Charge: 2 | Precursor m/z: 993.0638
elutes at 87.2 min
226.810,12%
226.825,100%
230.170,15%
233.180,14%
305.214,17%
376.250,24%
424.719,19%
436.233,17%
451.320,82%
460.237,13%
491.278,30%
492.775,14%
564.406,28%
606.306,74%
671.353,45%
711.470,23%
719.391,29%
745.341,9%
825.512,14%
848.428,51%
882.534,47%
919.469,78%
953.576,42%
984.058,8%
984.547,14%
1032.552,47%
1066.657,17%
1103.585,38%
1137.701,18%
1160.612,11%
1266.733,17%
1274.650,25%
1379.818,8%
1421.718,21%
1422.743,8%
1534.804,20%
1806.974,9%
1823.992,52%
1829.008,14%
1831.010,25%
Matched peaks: 451.320 y1, 564.406 y2, 711.470 y3, 825.512 y4, 882.534 y5, 953.576 y6, 1066.657 y7, 1137.701 y8, 1266.733 y9, 1379.818 y10, 376.250 b1, 491.278 b2, 606.306 b3, 719.391 b4, 848.428 b5, 919.469 b6, 1032.552 b7, 1103.585 b8, 1160.612 b9, 1274.650 b10, 1421.718 b11, 1534.804 b12, 984.058 prec-H2O^2+, 984.547 prec-NH3^2+, 305.214 cleaved tag
Likeliest peptide: (tmtpro)-ADDIEALAGNFIK(tmtpro)
Match confidence: confident, 99%
Next best: n/a
Elemental formula: C77[13C]14H147N17[15N]4O27 | Calculated mass: 1984.1126 Da | Error: +0.2 ppm | Bonds covered: 12 of 12 | Protein: Acetoacetate metabolism regulatory protein atoC (atoC, Q6MMW8) | Taxon: Bdellovibrio bacteriovorus | Measured neutral mass: 1984.113 Da

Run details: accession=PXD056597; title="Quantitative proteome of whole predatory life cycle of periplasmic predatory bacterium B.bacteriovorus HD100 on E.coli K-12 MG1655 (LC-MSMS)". The material is from Bdellovibrio bacteriovorus HD100. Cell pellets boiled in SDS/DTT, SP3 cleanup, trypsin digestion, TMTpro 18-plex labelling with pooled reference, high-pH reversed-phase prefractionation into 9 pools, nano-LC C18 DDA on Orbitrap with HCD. The digest was prepared with trypsin. Note that the instrument was Orbitrap Fusion Lumos.